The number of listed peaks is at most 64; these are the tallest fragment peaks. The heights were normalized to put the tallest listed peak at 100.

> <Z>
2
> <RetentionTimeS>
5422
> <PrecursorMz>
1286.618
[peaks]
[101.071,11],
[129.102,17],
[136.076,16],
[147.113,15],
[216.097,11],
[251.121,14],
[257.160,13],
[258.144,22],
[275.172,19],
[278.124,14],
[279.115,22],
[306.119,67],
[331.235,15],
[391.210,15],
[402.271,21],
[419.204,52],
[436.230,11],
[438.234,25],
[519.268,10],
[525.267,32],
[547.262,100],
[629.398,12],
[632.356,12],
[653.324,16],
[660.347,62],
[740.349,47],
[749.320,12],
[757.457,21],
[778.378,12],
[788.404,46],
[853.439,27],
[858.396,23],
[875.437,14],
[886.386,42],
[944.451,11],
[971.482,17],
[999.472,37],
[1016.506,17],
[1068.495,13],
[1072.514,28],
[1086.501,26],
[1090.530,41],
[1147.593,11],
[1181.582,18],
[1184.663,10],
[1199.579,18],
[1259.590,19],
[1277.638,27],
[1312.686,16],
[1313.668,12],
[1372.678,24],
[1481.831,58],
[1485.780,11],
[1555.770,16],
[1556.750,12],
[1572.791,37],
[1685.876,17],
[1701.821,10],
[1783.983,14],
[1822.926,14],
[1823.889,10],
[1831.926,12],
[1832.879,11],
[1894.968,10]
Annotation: 740.349 -> y6+, 886.386 -> b8+, 1090.530 -> y19++, 999.472 -> b9+, 1572.791 -> y13+, 525.267 -> y4+, 853.439 -> y7+, 1277.638 -> prec-NH3++, 1086.501 -> b10+, 438.234 -> y3+, 1372.678 -> y11+, 858.396 -> a8+, 258.144 -> y2-NH3+, 279.115 -> b2+, 1259.590 -> y10+, 275.172 -> y2+, 1199.579 -> b11+, 1181.582 -> b11-H2O+, 1016.506 -> y8+, 1685.876 -> y14+, 129.102 -> y1-H2O+, 971.482 -> a9+, 1312.686 -> b12+, 653.324 -> y5+, 1555.770 -> b14+, 136.076 -> immonium Y, 147.113 -> y1+, 1822.926 -> y15+, 251.121 -> a2+, 1068.495 -> b10-H2O+, 257.160 -> y2-H2O+, 1831.926 -> b16+, 749.320 -> b7+, 778.378 -> b14++, 436.230 -> internal NAHL, 216.097 -> internal SQ, 1485.780 -> y12+, 101.071 -> immonium Q, 1701.821 -> b15-NH3+
Candidates, best first: {"MFLGDNAHLSIINEYLSQSYQK at M+1": "90%"}
Modified residues: none; Chemical formula: C115H175N29O36S; Monoisotopic mass: 2570.2475 Da; Explained intensity: 55%; Cleavages seen: 16 of 21; Order not fixed by the main ion series: M1-F2, G4-A7, N13-E14

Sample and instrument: Taxon: Homo sapiens. Sample details: material: liver tissue; method: LC-MS/MS, Q Exactive HF. The digest was prepared with trypsin. Frag. method: HCD.